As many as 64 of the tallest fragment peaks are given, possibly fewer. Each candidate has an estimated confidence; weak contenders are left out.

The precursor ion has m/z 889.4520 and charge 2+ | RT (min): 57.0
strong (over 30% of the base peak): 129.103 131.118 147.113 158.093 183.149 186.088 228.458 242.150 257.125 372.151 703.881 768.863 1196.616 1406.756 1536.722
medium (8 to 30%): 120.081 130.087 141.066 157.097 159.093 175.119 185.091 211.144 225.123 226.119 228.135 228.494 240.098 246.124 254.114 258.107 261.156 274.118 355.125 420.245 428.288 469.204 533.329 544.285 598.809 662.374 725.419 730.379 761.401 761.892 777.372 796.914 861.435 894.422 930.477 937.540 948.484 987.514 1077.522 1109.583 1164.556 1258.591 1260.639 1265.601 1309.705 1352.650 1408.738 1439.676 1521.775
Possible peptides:
  NAADPISGDFKEISSVK - very high, 99%
PTMs: none
Matched intensity: 57%
Bonds covered: 11 of 16
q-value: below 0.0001
Protein match: Proliferation marker protein Ki-67 (MKI67, P46013)
Protein positions: 194-210
Taxon: Homo sapiens
Measured neutral mass: 1776.889 Da
Stretches of unproven order: N1-A2, G8-D9, F10-K11, S14-V16
Labelled peaks:
* 120.081 = immonium F
* 129.103 = y1-H2O
* 130.087 = y1-NH3
* 147.113 = y1
* 158.093 = a2
* 183.149 = internal-PI-CO
* 186.088 = b2
* 211.144 = internal-PI
* 240.098 = b3-NH3
* 257.125 = b3
* 258.107 = internal-AAD
* 355.125 = b4-NH3
* 372.151 = b4
* 420.245 = y4
* 469.204 = b5
* 533.329 = y5
* 598.809 = y11²⁺
* 662.374 = y6
* 703.881 = y13²⁺
* 761.401 = y14²⁺
* 796.914 = y15²⁺
* 937.540 = y8
* 1109.583 = y10
* 1196.616 = y11
* 1309.705 = y12
* 1406.756 = y13
* 1521.775 = y14

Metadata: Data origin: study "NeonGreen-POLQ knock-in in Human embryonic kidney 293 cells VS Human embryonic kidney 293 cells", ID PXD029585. The origin of the sample is Homo sapiens. Recorded for this sample: strain: HEK-293T; material: nuclear extract; extract: mNeonGreen-Trap immunoprecipitation. The peptides result from digestion with trypsin. For these measurements the instrument was Orbitrap Exploris 480 and fragmentation was done by HCD.